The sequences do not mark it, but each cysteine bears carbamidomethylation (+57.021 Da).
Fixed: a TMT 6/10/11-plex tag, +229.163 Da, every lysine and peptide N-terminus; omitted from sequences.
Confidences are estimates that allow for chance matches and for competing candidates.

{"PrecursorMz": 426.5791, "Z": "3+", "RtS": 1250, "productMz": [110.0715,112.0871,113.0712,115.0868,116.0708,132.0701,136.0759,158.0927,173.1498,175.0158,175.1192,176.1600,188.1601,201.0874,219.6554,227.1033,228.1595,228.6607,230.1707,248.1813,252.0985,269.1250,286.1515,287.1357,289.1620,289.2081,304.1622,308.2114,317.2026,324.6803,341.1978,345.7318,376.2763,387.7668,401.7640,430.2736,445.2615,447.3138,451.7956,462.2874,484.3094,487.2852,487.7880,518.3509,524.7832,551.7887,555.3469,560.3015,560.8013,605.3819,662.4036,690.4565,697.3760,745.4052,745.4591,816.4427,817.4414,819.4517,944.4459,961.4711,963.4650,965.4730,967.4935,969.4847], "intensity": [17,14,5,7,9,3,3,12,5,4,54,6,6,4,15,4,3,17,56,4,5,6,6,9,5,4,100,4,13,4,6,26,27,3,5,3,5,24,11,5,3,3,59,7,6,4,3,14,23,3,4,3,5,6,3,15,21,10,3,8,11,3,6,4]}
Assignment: SQKGDER
Estimated probability: 99%
Chemical formula: C47[13C]8H94N14[15N]2O18; Theoretical neutral mass: 1276.7141 Da; Intensity explained: 48%; From protein: Phosphoglycerate mutase 1 (GPM1, P00950); Location: 131-137; Organism: Saccharomyces cerevisiae; Precursor neutral mass: 1276.715 Da; Cleavage: one end was not made by the enzyme; Residues whose order the peaks leave open: none
What each peak is: y2 304.1622, b5++ 487.7880, intact tag 230.1707, y1 175.1192, y5-NH3 816.4427, imm. R-NH3 112.0871, b1 317.2026, y1-NH3 158.0927, y2-NH3 287.1357, y2-H2O 286.1515, b3++ 401.7640, b2 445.2615, a1 289.2081, b4++ 430.2736

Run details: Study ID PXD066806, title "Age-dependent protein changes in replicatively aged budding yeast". organism=Saccharomyces cerevisiae. Recorded for this sample: strain: BY4743 (diploid); material: isolated nuclei. Proteins were cut into peptides with trypsin. Mass spectrometer used: Q Exactive.